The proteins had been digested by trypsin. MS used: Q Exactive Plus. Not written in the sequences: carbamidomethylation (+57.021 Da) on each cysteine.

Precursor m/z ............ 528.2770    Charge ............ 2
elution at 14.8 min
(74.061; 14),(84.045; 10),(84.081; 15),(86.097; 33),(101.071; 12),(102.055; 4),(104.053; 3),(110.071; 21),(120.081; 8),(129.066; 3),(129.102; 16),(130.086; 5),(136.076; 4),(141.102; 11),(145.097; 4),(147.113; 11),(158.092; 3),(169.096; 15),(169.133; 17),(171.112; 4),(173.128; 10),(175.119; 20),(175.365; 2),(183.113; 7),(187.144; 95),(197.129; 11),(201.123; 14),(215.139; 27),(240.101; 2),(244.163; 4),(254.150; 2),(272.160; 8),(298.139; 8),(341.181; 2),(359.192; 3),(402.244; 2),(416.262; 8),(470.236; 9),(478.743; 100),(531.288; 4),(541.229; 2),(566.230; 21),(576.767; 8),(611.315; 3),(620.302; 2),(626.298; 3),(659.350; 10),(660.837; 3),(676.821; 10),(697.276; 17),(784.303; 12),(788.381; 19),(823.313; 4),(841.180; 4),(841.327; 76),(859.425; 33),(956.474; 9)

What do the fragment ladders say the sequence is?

The precursor sits at m/z 528.2770 with charge 2+, so the neutral mass is 1054.539 Da.

y fragments, read from the C-terminus, starting with one water and one proton (19.018):
y1 175.119: +156.101 = R
y3 416.262: +241.143 = possibly L/I + Q
y4 531.288: +115.026 = D
y5 659.350: +128.062 = Q
y6 788.381: +129.031 = E
y7 859.425: +71.044 = A
y8 956.474: +97.049 = P
Gap between the last y ion and the whole peptide (MH+): 99.07 = V

That gives VPAEQD[241.143]R; these steps do not settle the rest.

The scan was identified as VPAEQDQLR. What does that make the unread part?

- QL: calculated 241.143, observed 241.143
The whole peptide comes to 1054.541 Da, against 1054.539 measured.

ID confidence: confident
Interpreted peaks: y8++ = 478.743 | y7 = 859.425 | Imm-L/I = 86.097 | y1 = 175.119 | y6 = 788.381 | a2 = 169.133 | Imm-Q = 101.071 | b2 = 197.129 | y5 = 659.350 | Imm-E-H2O = 84.045 | y8 = 956.474 | y8-NH3++ = 470.236 | PAE internal = 298.139 | y3 = 416.262 | y4 = 531.288 | Imm-E = 102.055 | y1-NH3 = 158.092